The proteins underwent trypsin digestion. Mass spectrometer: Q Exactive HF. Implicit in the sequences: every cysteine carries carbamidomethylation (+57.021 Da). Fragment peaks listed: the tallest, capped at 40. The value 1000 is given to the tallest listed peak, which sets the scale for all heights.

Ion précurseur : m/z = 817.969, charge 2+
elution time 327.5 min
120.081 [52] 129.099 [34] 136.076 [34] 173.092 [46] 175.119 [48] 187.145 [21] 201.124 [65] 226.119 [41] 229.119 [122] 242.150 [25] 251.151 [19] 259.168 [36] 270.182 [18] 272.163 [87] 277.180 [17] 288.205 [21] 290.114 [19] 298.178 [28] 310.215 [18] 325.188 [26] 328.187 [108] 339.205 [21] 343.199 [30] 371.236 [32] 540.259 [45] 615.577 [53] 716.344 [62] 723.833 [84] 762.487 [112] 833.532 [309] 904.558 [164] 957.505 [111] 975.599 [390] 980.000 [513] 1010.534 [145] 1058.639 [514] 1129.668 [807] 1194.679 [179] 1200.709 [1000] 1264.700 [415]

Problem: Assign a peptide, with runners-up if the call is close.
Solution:
1. TAVVAAM[Oxidation]AAALITLFR (confidence 0.99)

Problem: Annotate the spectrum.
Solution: [(175.119, "y1"), (762.487, "y6"), (833.532, "y7"), (904.558, "y8"), (975.599, "y9"), (1264.700, "y12"), (173.092, "b2"), (272.163, "b3"), (371.236, "b4"), (1058.639, "y10-CH4SO"), (1129.668, "y11-CH4SO"), (1200.709, "y12-CH4SO"), (242.150, "VAA internal"), (270.182, "AVV internal"), (120.081, "Imm-F")]

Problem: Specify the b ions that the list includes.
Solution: b2, b3 and b4.

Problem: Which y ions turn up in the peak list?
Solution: y1, y6, y7, y8, y9 and y12.

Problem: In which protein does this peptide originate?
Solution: Dense granule protein GRA8 (BN1205_058060, A0A0F7UV67, Toxoplasma gondii), residues 227 to 242 (not unique: other genes encoding it, 1).